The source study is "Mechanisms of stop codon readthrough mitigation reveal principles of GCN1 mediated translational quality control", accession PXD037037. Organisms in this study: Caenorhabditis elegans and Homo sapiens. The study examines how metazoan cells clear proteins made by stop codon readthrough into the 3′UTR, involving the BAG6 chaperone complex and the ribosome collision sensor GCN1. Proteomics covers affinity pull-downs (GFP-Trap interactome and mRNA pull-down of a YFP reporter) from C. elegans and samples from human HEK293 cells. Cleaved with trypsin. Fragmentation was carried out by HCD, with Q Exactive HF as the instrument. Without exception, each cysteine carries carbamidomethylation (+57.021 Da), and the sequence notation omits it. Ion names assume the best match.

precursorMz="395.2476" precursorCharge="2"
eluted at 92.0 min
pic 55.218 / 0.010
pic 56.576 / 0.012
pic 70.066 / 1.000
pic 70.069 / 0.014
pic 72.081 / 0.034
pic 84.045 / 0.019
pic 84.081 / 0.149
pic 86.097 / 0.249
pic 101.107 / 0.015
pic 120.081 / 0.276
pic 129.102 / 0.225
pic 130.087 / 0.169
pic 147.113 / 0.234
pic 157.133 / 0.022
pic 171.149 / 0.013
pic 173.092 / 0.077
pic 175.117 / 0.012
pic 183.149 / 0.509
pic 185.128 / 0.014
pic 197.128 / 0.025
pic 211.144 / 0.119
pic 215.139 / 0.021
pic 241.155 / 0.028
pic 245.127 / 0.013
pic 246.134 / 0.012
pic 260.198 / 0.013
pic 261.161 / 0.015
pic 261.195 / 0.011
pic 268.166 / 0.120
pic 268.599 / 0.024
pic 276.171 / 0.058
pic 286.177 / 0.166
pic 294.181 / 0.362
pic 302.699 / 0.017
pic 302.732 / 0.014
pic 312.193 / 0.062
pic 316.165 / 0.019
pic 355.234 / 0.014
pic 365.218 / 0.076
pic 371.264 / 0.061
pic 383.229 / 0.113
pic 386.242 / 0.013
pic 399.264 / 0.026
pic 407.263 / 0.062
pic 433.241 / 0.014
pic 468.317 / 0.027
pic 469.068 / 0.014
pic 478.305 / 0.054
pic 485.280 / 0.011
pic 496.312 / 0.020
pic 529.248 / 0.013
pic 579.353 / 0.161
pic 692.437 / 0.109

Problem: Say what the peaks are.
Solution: 147.113 is y_1; 294.181 is y_2; 407.263 is y_3; 478.305 is y_4; 579.353 is y_5; 692.437 is y_6; 211.144 is b_2; 312.193 is b_3; 383.229 is b_4; 496.312 is b_5; 129.102 is y_1-H2O; 130.087 is y_1-NH3; 276.171 is y_2-H2O; 365.218 is b_4-H2O; 183.149 is a_2; 355.234 is a_4; 468.317 is a_5; 386.242 is parent-H2O 2+; 157.133 is AI-CO internal; 173.092 is TA internal; 185.128 is AI internal; 197.128 is LT-H2O internal; 215.139 is LT internal; 261.161 is IF internal; 268.166 is LTA-H2O internal; 286.177 is LTA internal; 399.264 is LTAI internal; 70.066 is imm P; 84.081 is imm K-NH3; 86.097 is imm L/I; 101.107 is imm K; 120.081 is imm F

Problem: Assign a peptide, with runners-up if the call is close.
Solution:
* PLTAIFK - 99%

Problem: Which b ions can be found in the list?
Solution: b2, b3, b4 and b5.

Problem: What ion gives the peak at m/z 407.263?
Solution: Ion: y_3. m/z: 407.263. Corresponds to the last 3 residues (IFK), charge 1+.

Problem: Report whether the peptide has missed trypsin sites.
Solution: Missed cleavages: none.